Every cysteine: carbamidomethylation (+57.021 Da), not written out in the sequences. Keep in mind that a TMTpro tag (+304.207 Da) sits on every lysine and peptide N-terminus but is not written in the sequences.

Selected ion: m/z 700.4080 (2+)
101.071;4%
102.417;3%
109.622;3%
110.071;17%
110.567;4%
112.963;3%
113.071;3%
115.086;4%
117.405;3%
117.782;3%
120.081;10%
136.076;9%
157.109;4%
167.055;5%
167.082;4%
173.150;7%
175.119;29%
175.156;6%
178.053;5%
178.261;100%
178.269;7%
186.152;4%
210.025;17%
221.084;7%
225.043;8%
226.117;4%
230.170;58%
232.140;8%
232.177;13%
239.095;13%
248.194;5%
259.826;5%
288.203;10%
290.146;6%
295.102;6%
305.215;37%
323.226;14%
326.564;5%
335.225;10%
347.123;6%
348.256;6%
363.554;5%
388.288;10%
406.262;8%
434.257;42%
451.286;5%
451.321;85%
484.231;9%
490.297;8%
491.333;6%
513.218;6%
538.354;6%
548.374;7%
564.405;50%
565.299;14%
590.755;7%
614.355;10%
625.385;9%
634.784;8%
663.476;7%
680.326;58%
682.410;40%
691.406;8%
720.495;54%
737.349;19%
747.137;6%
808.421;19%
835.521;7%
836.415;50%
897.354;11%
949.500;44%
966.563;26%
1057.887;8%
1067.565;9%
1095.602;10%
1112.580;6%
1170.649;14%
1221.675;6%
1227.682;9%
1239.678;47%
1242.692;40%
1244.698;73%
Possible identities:
1. EMDGVLK (tentative)
2. MEDGVLK (speculative)
Marked peaks, taking the likeliest candidate: y1 = 451.321 | b3 = 680.326 | y4 = 720.495 | b5 = 836.415 | y2 = 564.405 | b6 = 949.500 | b1 = 434.257 | tag ion = 305.215 | y6 = 966.563 | a5 = 808.421 | b4 = 737.349 | b2 = 565.299 | p-H2O++ = 691.406 | a1 = 406.262 | y5 = 835.521 | y3 = 663.476

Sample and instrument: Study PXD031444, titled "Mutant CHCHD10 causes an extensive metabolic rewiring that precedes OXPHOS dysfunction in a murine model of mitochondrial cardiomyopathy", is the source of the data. Sample: Mus musculus. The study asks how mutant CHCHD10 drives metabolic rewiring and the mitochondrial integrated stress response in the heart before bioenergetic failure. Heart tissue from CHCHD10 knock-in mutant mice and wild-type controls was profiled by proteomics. Conditions of this sample: material: heart. Digested with trypsin. The instrument in this experiment was Orbitrap Fusion Lumos; ions were fragmented by HCD.